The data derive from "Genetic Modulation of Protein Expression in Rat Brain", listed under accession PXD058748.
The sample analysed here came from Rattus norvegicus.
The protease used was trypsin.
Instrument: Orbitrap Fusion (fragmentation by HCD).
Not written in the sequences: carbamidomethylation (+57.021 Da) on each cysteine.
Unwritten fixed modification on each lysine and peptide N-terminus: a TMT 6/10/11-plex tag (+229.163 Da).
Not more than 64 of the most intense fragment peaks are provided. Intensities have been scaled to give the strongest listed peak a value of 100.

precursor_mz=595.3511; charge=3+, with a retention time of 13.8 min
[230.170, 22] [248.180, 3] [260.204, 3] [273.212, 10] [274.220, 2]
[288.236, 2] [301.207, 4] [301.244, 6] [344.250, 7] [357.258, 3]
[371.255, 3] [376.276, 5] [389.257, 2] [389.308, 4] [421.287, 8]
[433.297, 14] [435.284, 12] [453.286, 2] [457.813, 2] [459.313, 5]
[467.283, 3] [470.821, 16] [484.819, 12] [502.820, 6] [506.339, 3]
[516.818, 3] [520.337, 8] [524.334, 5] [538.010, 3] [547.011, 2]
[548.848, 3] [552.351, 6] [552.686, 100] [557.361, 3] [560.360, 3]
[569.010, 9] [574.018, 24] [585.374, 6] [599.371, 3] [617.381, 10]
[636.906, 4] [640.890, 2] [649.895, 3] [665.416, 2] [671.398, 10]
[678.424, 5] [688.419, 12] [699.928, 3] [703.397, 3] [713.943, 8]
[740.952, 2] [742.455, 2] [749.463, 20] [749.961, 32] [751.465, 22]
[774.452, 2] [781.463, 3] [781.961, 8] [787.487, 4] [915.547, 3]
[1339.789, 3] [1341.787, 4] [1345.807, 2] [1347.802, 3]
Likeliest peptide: AM[Oxidation]KQVAGTM[Oxidation]K - 90%
Molecular formula: C68[13C]12H141N16[15N]3O21S2; Theoretical neutral mass: 1783.0304 Da; Mass error: +0.6 ppm; Backbone bonds with an ion: 4 of 9; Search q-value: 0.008; Neutral mass: 1783.031 Da
Fragment annotation:
574.018  precursor-64(3+)
230.170  tag ion
688.419  y5-64
617.381  y4-64
273.212  a1
376.276  y1
459.313  y2-64
301.207  b1
787.487  b3-18
467.283  b4(2+)
516.818  b5(2+)
560.360  y3-64
915.547  b4-18